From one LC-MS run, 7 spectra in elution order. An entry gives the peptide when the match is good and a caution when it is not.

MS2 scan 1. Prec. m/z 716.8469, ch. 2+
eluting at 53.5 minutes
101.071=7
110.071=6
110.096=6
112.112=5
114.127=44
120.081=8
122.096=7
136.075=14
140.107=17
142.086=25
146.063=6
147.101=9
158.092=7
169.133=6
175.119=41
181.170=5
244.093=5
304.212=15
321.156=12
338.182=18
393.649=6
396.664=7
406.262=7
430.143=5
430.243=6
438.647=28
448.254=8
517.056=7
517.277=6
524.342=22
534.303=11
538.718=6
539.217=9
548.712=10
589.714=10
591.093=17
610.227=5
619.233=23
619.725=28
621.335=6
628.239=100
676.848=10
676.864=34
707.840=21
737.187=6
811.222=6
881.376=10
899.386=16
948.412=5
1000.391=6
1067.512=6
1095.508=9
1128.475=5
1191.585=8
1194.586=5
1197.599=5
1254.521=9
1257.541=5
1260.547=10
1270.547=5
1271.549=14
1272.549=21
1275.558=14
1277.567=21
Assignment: (tmtpro)-TY(ph)YSPVYR (prob. 60%) or (tmtpro)-TYY(ph)SPVYR (prob. 35%)
Same sequence; the site is what is uncertain.
Peak identities, taking the likeliest candidate: y1 (175.119), y2 (338.182), y4 (534.303), y5 (621.335), b1 (406.262), b4 (899.386), b6 (1095.508), y1-NH3 (158.092), y2-NH3 (321.156), y4-NH3 (517.277), b4-H2O (881.376), a6 (1067.512), precursor-H2O^2 (707.840), Imm-Y (136.075)

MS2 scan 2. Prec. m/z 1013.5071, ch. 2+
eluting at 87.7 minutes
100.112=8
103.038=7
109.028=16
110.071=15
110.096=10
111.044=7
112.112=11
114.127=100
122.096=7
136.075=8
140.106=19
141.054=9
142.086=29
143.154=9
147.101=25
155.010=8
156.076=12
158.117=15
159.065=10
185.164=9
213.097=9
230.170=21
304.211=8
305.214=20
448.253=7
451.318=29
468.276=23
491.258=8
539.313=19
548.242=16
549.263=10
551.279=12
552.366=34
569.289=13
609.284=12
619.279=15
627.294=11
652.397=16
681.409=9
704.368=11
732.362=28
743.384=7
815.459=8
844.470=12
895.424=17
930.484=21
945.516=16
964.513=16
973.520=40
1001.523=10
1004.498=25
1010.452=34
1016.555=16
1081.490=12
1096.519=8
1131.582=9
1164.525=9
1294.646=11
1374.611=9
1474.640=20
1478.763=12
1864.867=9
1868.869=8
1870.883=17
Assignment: (tmtpro)-Y(ph)ALYDATYETK(tmtpro) (prob. 95%)
Formula: C78[13C]14H139N14[15N]4O30P | Order taken from the database: none
Peak identities: y1 (451.318), y2 (552.366), y3 (681.409), y4 (844.470), y5 (945.516), y6 (1016.555), y7 (1131.582), y8 (1294.646), y9^2 (704.368), y10 (1478.763), b1 (548.242), b2 (619.279), b3 (732.362), b4 (895.424), b5 (1010.452), b6 (1081.490), b9 (1474.640), b7-H2O (1164.525), precursor-H3PO4^2 (964.513), precursor-H2O^2 (1004.498), Imm-Y (136.075), tag ion (305.214)

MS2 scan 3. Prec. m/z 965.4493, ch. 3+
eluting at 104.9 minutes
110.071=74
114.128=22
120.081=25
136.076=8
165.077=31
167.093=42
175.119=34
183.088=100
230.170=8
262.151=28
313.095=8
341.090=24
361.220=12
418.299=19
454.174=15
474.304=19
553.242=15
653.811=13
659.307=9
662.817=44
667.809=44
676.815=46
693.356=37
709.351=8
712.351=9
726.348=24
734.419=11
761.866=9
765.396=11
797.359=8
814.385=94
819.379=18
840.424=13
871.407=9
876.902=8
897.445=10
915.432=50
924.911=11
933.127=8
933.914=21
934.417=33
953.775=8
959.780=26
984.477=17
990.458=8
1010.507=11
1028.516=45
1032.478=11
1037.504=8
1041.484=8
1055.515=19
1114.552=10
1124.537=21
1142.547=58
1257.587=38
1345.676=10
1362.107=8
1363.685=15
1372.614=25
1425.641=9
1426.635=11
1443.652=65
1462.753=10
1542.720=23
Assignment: (tmtpro)-WC(cam)YTLNIQDGEATC(cam)YS(ph)PK(tmtpro) (prob. 35%) or (tmtpro)-WC(cam)YTLNIQDGEATC(cam)Y(ph)SPK(tmtpro) (prob. 20%)
Same sequence; the site is what is uncertain.
Peak identities, taking the likeliest candidate: y13^2 (933.914), y14^2 (990.458), b3 (814.385), b4 (915.432), b5 (1028.516), y13-H2O^2 (924.911), b5-H2O (1010.507), precursor-NH3^3 (959.780), Imm-Y (136.076), y13^2 M+1 (934.417)

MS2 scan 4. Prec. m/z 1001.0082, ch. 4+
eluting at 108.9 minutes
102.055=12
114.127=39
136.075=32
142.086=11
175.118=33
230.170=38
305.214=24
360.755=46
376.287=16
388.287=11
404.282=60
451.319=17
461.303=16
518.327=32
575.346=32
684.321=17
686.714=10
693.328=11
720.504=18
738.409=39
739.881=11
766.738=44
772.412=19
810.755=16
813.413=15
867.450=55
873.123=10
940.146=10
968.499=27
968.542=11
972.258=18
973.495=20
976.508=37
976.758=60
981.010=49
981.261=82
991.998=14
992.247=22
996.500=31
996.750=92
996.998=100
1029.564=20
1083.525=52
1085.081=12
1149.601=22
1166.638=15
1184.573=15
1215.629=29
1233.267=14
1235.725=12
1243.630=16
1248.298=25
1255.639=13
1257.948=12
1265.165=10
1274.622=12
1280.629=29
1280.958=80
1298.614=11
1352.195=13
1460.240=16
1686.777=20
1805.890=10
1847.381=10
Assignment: (tmtpro)-VGNYETDTNSSVDQEK(tmtpro)FY(ph)AELSDLK(tmtpro)R (prob. 99%)
Formula: C153[13C]21H274N37[15N]6O61P | Order taken from the database: Q14-E15, A19-E20, L21-D23, L24-K25
Peak identities: y1 (175.118), y3 (720.504), y3^2 (360.755), y6^2 (518.327), y8 (1235.725), y9^2 (739.881), y10^2 (813.413), y11^2 (1029.564), y11^3 (686.714), y13^3 (772.412), y14^2 (1215.629), y14^3 (810.755), y15^2 (1265.165), y17^2 (1352.195), y19^3 (973.495), b1 (404.282), b2 (461.303), b3 (575.346), b4 (738.409), b5 (867.450), b6 (968.499), b7 (1083.525), b8 (1184.573), b9 (1298.614), b13 (1686.777), y12-H2O^2 (1085.081), y13-NH3^2 (1149.601), a1 (376.287), precursor-H3PO4^4 (976.508), precursor-H2O^4 (996.500), precursor-NH3^4 (996.750), Imm-E (102.055), Imm-Y (136.075), tag ion (305.214), precursor-H3PO4^4 M+1 (976.758), precursor-NH3^4 M+1 (996.998)

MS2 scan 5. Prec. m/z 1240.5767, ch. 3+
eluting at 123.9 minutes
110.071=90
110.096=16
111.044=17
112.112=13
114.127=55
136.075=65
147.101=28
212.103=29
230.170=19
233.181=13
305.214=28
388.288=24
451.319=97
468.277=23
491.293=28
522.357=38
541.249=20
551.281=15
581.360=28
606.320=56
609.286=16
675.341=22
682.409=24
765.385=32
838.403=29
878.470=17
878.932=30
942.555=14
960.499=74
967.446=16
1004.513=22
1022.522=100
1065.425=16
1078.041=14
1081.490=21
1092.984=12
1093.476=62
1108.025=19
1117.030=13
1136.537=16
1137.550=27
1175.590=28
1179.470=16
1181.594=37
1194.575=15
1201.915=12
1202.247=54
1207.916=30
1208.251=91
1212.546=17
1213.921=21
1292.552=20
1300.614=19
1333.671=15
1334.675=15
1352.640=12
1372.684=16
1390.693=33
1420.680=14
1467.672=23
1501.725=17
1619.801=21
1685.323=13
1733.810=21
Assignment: (tmtpro)-WDS(ph)YENLSADGEVLHTQGPVDGSLY(ph)AK(tmtpro) (prob. 99%)
Formula: C146[13C]14H243N35[15N]4O58P2 | Order taken from the database: S3-E5, S8-D10, G11-L14, T16-Q17, P19-V20, G22-S23
Peak identities: y1 (451.319), y2 (522.357), y3 (765.385), y4 (878.470), y6 (1022.522), y7 (1137.550), y9 (1333.671), y10 (1390.693), y12 (1619.801), y13^2 (878.932), y17^2 (1078.041), b1 (491.293), b2 (606.320), b5 (1065.425), b6 (1179.470), b7 (1292.552), y6-H2O (1004.513), y10-H2O (1372.684), y11-NH3 (1501.725), b3-H3PO4 (675.341), b4-H3PO4 (838.403), b5-H3PO4 (967.446), b6-H3PO4 (1081.490), b7-H3PO4 (1194.575), b9-H3PO4 (1352.640), b10-H3PO4 (1467.672), b16-NH3^2 (1092.984), b21-H3PO4^2 (1300.614), precursor-H3PO4^3 (1207.916), Imm-H (110.071), Imm-Y (136.075), tag ion (305.214), precursor-H3PO4^3 M+1 (1208.251), y9 M+1 (1334.675)

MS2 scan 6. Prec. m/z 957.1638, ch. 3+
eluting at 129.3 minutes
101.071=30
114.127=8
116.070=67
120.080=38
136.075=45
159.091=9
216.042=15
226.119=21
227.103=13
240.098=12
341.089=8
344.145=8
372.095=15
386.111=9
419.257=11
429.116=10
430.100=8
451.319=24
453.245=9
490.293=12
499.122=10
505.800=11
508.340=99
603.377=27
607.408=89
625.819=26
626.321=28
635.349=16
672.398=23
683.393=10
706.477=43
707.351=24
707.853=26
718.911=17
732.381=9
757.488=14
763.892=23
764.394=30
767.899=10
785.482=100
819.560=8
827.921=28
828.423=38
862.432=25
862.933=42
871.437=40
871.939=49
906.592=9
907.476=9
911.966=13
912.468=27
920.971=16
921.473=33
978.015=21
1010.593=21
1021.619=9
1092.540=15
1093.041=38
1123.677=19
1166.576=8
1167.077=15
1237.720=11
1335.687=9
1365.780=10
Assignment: (tmtpro)-NAIS(ph)LPQLNQAAY(ph)DSLVVGK(tmtpro) (prob. 99%)
Formula: C109[13C]14H205N27[15N]4O42P2 | Order taken from the database: S4-N9, Q10-Y13
Peak identities: y1 (451.319), y2 (508.340), y3 (607.408), y4 (706.477), y5 (819.560), y6 (906.592), y7 (1021.619), y11^2 (767.899), b1 (419.257), b2 (490.293), b3 (603.377), b9 (1335.687), b4-H3PO4 (672.398), b5-H3PO4 (785.482), b7-H3PO4 (1010.593), b8-H3PO4 (1123.677), b9-H3PO4 (1237.720), b10-H3PO4 (1365.780), internal-AAY(ph) (386.111), internal-AY(ph)D (430.100), internal-PQLN (453.245), Imm-Q (101.071), Imm-Y (136.075), Imm-Y(ph) (216.042)

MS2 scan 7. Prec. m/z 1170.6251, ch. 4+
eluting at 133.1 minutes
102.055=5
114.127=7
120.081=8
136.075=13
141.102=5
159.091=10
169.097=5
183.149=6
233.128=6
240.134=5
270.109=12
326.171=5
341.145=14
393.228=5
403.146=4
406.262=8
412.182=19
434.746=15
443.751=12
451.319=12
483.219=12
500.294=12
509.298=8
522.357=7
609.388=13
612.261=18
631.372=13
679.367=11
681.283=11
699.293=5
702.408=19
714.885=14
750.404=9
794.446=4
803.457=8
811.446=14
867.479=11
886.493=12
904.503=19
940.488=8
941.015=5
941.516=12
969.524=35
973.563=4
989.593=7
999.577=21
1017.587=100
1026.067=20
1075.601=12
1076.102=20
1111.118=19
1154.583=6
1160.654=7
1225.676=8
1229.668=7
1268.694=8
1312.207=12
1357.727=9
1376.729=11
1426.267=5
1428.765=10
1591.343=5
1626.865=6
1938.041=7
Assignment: (tmtpro)-TGPAATTLPDGAAAESLVESSEVAVIGFFK(tmtpro)DVESDSAK(tmtpro) (prob. 99%)
Formula: C188[13C]21H335N43[15N]6O70 | Order taken from the database: G2-A4, P9-D10, G11-A12, A14-L17, S21-E22, F29-K30, D31-V32, S34-D35
Peak identities: y1 (451.319), y2 (522.357), y3 (609.388), y5 (811.446), y6 (940.488), y8 (1154.583), y10^2 (867.479), y11^2 (941.015), y12 (1938.041), y12^2 (969.524), y13^2 (1026.067), y14^2 (1075.601), y15^2 (1111.118), y16^2 (1160.654), y18^2 (1268.694), y19^2 (1312.207), y20^2 (1376.729), y21^2 (1426.267), b1 (406.262), b4 (631.372), b5 (702.408), b6 (803.457), b7 (904.503), b8 (1017.587), b10 (1229.668), b12 (1357.727), b13 (1428.765), b7-H2O (886.493), b8-H2O (999.577), a8 (989.593), internal-PA-CO (141.102), internal-PA (169.097), internal-PAA (240.134), internal-PDG (270.109), internal-LPD (326.171), internal-PDGA (341.145), internal-PDGAA (412.182), internal-PDGAAA (483.219), Imm-E (102.055), Imm-F (120.081), y14^2 M+1 (1076.102)

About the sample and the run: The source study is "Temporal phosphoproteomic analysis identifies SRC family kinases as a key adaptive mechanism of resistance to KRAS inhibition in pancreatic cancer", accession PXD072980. The sample analysed here came from Homo sapiens. Sample conditions: strain: Panc 04.03; material: pancreatic cancer cells. Enzyme: trypsin. The instrument in this experiment was Orbitrap Exploris 480; ions were fragmented by HCD.